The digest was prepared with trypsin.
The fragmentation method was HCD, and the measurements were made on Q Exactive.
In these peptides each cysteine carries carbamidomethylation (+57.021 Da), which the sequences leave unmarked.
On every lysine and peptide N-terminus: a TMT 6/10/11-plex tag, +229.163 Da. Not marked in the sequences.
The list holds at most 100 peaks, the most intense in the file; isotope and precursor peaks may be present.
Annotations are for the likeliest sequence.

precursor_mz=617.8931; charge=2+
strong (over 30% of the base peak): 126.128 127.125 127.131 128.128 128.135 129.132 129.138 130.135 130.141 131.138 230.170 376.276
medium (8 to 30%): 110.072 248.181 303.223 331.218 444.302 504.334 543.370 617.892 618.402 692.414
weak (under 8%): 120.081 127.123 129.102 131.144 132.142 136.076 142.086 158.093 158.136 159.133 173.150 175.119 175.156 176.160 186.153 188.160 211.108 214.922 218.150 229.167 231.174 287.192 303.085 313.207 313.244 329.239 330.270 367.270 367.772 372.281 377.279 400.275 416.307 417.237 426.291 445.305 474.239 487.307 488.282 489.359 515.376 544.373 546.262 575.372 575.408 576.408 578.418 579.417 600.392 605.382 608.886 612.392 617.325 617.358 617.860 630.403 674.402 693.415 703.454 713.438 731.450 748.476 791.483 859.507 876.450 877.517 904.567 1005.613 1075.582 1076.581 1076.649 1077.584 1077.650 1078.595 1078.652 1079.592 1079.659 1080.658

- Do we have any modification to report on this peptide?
  No, there is none to report.

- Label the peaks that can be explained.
  126.128 tag reporter | 127.123 tag reporter | 127.125 tag reporter | 127.131 tag reporter | 128.128 tag reporter | 128.135 tag reporter | 129.132 tag reporter | 129.138 tag reporter | 130.135 tag reporter | 130.141 tag reporter | 131.138 tag reporter | 131.144 tag reporter | 132.142 tag reporter isotope | 230.170 intact tag | 231.174 intact tag isotope | 303.223 a1 | 331.218 b1 | 376.276 y1 | 377.279 y1 isotope | 416.307 a2 | 426.291 b2-18 | 444.302 b2 | 445.305 b2 isotope | 487.307 y2-17 | 504.334 y2 | 515.376 a3 | 543.370 b3 | 544.373 b3 isotope | 605.382 y3 | 608.886 p-18^2+ | 612.392 b4-18 | 617.892 p^2+ | 630.403 b4 | 674.402 y4-18 | 692.414 y4 | 693.415 y4 isotope | 703.454 a5 | 713.438 b5-18 | 731.450 b5 | 791.483 y5 | 859.507 b6 | 904.567 y6

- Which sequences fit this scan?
  TIVSTQK (99%)

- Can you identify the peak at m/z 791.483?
  m/z 791.483: y5, the last 5 residues (VSTQK), charge 1+.

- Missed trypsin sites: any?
  No site was missed.

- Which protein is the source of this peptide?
  60S ribosomal protein L6, putative (PF3D7_1323100, Q8IE85), residues 3 to 9.